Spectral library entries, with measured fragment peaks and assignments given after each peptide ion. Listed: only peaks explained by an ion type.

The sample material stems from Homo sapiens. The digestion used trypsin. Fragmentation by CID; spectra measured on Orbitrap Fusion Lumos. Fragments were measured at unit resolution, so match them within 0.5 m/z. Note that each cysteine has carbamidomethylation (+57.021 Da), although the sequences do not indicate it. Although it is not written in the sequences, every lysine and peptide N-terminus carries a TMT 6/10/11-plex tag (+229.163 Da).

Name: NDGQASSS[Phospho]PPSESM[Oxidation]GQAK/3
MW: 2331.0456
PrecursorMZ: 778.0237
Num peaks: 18
376.3 225 y1
447.4 304 y2
632.4 221 y4
633.3 53 y4 isotope
638.9 801 y10^2
644.3 117 b4
715.5 258 b5
722.3 114 y11^2
733.5 657 b12^2
745.4 999 p-98^3
766.0 163 y12^2
802.4 226 b6
845.0 125 y14^2
866.5 262 y6
889.5 123 b7
958.5 372 b8-98
979.0 321 b17^2
1466.6 140 b12
Est. probability: 0.98

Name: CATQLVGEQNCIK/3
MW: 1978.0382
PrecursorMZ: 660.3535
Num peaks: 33
376.3 815 y1
377.3 32 y1 isotope
382.3 44 y4^2
402.3 193 b5^2
446.3 87 y5^2
451.8 381 b6^2
480.3 118 b7^2
489.4 494 y2
511.0 68 y6^2
539.4 228 y7^2
544.8 126 b8^2
588.9 136 y8^2
631.5 41 y3-18
645.5 61 y9^2
649.5 239 y3
665.9 68 b10^2
690.4 155 b4
700.4 117 y10-18^2
746.0 999 b11^2
763.5 287 y4
764.5 38 y4 isotope
793.6 57 b12-18^2
802.5 180 b12^2
803.5 301 b5
874.6 81 y5-17
891.6 73 y5
902.6 629 b6
903.5 71 b6 isotope
959.6 101 b7
1060.6 82 y7-17 or a8
1077.6 138 y7
1088.7 144 b8
1216.7 55 b9
Est. probability: 0.99

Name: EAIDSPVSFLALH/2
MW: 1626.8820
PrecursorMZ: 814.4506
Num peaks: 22
269.2 49 y2
340.2 74 y3
543.4 93 b3
600.4 61 y5
658.4 518 b4
687.5 71 y6
727.6 68 b5-18
745.5 255 b5
805.6 188 p-18^2
883.6 73 y8
941.6 241 b7
952.7 65 y9-18
970.6 292 y9
1010.6 186 b8-18
1028.6 126 b8
1157.7 96 b9-18
1175.7 151 b9
1269.8 50 y12
1288.8 255 b10
1359.8 493 b11
1472.9 999 b12
1473.8 59 b12 isotope
Est. probability: 0.99

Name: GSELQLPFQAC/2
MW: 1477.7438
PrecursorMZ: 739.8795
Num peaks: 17
250.1 36 y2
378.2 21 y3
486.3 21 b3-17
503.3 34 b3
525.3 13 y4
616.4 62 b4
622.4 853 y5
623.4 18 y5 isotope
716.5 29 a5
744.5 15 b5
857.6 999 b6
858.7 13 b6 isotope
863.5 32 y7
959.5 86 y8-17
1101.7 63 b8
1229.8 145 b9
1300.8 93 b10
Est. probability: 0.99

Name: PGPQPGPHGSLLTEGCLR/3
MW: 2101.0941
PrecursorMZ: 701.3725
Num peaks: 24
499.4 526 b8^2
505.3 428 y4
527.9 377 b9^2
562.4 307 b10-18^2
571.4 629 b10^2
609.4 999 b4
610.4 207 b4 isotope
627.9 626 b11^2
634.4 200 y5
661.4 170 y12-18^2
670.5 418 y12^2
684.7 759 b12^2
695.4 217 p-18^3
726.1 226 b13-18^2
735.4 650 y6
738.5 171 y14-18^2
747.5 762 y14^2
763.5 572 b6
799.6 193 b14^2
848.5 677 y7
961.6 256 y8
964.6 374 b17^2
1048.6 311 y9
1105.7 763 y10
Est. probability: 0.99